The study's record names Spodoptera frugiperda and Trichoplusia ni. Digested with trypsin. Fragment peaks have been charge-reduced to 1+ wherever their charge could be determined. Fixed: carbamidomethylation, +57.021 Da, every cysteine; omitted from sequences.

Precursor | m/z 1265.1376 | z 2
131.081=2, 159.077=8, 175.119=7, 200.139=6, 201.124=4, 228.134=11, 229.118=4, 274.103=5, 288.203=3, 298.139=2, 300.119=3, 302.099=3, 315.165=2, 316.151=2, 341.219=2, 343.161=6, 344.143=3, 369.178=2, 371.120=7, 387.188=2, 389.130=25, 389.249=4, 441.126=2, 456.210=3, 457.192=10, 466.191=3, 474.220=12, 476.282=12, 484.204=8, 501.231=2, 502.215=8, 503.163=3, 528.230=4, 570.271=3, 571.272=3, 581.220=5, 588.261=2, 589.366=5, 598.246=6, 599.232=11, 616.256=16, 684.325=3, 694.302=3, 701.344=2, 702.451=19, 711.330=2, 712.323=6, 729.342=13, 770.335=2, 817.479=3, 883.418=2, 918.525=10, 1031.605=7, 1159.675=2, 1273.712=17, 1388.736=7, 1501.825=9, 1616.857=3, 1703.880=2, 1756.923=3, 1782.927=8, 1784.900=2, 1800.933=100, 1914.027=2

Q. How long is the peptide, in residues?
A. A total of 23 residues.

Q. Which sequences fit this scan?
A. SADDINIPSDLDNQITDLLSTIR
Posterior probability: 99%
Competing matches: n/a

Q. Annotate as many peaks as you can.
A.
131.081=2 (a2), 159.077=8 (b2), 175.119=7 (y1), 200.139=6 (int. IN-CO), 201.124=4 (int. LS), 228.134=11 (int. IN), 229.118=4 (int. DI), 274.103=5 (b3), 288.203=3 (y2), 298.139=2 (int. SDL-H2O), 300.119=3 (int. PSD), 302.099=3 (int. ADD), 315.165=2 (?), 316.151=2 (int. SDL), 341.219=2 (int. INI), 343.161=6 (int. DIN), 344.143=3 (int. DDI), 369.178=2 (?), 371.120=7 (b4-H2O), 387.188=2 (?), 389.130=25 (b4), 389.249=4 (y3), 441.126=2 (?), 456.210=3 (?), 457.192=10 (?), 466.191=3 (?), 474.220=12 (a5), 476.282=12 (y4), 484.204=8 (b5-H2O), 501.231=2 (?), 502.215=8 (b5), 503.163=3 (?), 528.230=4 (int. PSDLD), 570.271=3 (?), 571.272=3 (?), 581.220=5 (?), 588.261=2 (a6), 589.366=5 (y5), 598.246=6 (b6-H2O), 599.232=11 (b6-NH3), 616.256=16 (b6), 684.325=3 (?), 694.302=3 (?), 701.344=2 (a7), 702.451=19 (y6), 711.330=2 (b7-H2O), 712.323=6 (?), 729.342=13 (b7), 770.335=2 (?), 817.479=3 (y7), 883.418=2 (?), 918.525=10 (y8), 1031.605=7 (y9), 1159.675=2 (y10), 1273.712=17 (y11), 1388.736=7 (y12), 1501.825=9 (y13), 1616.857=3 (y14), 1703.880=2 (y15), 1756.923=3 (?), 1782.927=8 (y16-H2O), 1784.900=2 (?), 1800.933=100 (y16), 1914.027=2 (y17)